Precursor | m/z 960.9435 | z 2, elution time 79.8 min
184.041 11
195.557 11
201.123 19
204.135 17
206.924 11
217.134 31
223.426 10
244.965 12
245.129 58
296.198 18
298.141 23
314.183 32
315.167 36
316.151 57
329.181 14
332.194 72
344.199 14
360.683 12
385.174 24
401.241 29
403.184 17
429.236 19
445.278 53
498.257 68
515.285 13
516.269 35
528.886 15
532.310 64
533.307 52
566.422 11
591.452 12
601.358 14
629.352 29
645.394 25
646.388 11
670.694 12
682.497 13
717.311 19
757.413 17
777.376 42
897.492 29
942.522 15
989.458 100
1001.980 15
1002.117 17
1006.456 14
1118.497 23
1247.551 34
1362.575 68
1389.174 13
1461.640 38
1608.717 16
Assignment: KSPFVDEEPDEDGSTIR - 0.99
PTMs: none
Elemental formula: C81H125N21O33
Monoisotopic mass: 1919.8749 Da
Cleavages seen: 8 of 16
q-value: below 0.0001
From protein: Uncharacterized protein (CT1940, Q8KB51)
Residues: 355-371
Precursor neutral mass: 1919.872 Da
Annotated peaks: 989.458 (y9); 1362.575 (y12); 533.307 (y5); 777.376 (y7); 1461.640 (y13); 1247.551 (y11); 1118.497 (y10); 717.311 (int(PFVDEE)); 1608.717 (y14); 344.199 (int(PFV))

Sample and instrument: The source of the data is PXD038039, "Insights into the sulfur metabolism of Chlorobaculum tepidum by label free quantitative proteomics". In terms of species, the sample is from Chlorobaculum tepidum TLS. Recorded for this sample: material: whole cell lysate; time: 20 hours post incubation. Cleavage enzyme: trypsin. Fragmented using HCD.